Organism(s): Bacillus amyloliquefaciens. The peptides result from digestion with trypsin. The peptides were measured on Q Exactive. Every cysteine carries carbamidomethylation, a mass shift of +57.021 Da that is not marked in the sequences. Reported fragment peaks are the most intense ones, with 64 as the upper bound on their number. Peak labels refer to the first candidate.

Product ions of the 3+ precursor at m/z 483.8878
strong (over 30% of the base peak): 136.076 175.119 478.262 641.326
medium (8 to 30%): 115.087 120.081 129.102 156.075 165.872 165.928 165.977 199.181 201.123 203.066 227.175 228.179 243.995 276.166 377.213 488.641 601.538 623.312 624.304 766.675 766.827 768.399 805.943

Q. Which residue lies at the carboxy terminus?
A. The residue is arginine (R).

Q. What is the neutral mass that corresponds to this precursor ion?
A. In daltons, 1448.642, from (m/z − 1.00728) × 3.

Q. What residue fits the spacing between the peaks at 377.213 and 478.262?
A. The observed gap, 101.049, agrees with the residue mass of threonine (T), 101.048.

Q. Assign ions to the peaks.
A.
y1 +R 175.119
y2 +T 276.166
y3 +T 377.213
y4 +T 478.262
y5 +Y 641.326
y11 2+ 624.304
b2 +SD 203.066
y5-H2O 623.312
immonium Y 136.076

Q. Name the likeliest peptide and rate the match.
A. SDGGTYDIYTTTR
Estimated probability: 99%

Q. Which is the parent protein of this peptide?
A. Endo-1,4-beta-xylanase (xya, B5M6I0), residues 128 to 140 (not unique: other genes encoding it, 3).

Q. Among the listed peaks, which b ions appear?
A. b2.